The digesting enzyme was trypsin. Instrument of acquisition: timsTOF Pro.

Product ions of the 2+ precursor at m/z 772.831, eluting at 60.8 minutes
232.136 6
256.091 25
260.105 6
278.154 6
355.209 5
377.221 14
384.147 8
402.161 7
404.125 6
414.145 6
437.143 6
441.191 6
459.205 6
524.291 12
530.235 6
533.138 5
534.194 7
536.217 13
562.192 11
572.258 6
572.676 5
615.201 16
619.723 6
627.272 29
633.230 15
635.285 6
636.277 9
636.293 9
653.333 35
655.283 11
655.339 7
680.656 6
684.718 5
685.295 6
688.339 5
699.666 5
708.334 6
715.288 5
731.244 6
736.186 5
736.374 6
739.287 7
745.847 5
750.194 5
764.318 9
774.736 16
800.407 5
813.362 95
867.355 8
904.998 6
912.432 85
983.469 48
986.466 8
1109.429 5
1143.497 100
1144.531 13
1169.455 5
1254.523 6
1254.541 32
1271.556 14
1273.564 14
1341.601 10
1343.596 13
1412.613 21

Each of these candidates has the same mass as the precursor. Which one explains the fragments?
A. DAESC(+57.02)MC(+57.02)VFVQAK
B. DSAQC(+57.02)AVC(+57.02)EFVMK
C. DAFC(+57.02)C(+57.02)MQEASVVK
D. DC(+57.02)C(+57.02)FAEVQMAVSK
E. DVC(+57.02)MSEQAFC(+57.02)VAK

The answer is B, DSAQC(+57.02)AVC(+57.02)EFVMK. How many b and y ions match? 0 for A, 14 for B, 0 for C, 0 for D and 0 for E.

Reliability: very high
Peak assignments: {"256.091": "b3-H2O", "260.105": "internal-VC(+57.02)", "278.154": "y2", "377.221": "y3", "384.147": "b4-H2O", "402.161": "b4", "459.205": "internal-QC(+57.02)AV", "524.291": "y4", "534.194": "a5", "536.217": "internal-VC(+57.02)EF", "562.192": "b5", "572.258": "y9^2", "627.272": "y10-H2O^2", "633.230": "b6", "636.277": "y10^2", "653.333": "y5", "764.318": "precursor-NH3^2", "813.362": "y6", "912.432": "y7", "983.469": "y8", "1143.497": "y9", "1254.523": "y10-NH3", "1271.556": "y10", "1412.613": "y12-NH3"}